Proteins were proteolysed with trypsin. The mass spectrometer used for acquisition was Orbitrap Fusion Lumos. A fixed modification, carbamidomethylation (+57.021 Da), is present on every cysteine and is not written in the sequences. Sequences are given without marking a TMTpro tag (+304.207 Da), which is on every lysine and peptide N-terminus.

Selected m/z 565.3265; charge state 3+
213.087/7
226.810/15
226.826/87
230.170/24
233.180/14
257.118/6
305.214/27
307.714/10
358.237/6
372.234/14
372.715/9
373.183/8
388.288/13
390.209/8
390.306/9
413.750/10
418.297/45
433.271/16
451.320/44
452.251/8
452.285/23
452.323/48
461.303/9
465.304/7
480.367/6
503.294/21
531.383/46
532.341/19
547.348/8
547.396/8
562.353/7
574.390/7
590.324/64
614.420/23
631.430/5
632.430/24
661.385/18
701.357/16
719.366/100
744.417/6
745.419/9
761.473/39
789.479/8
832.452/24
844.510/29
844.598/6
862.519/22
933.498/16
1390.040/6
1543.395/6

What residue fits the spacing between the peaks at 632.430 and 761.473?
Gap 129.043: glutamate (E), residue mass 129.043.

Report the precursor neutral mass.
1692.958 Da, where the mass equals 3 times (m/z − 1.00728).

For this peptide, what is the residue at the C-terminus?
Arginine, symbol R.

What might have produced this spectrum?
LLTETIESLNTR (prob. 99%)

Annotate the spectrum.
305.214	whole tag
373.183	y3-17
390.209	y3
390.306	a1
418.297	b1
503.294	y4
531.383	b2
590.324	y5
614.420	b3-18
632.430	b3
701.357	y6-18
719.366	y6
761.473	b4
832.452	y7
844.510	b5-18
862.519	b5
933.498	y8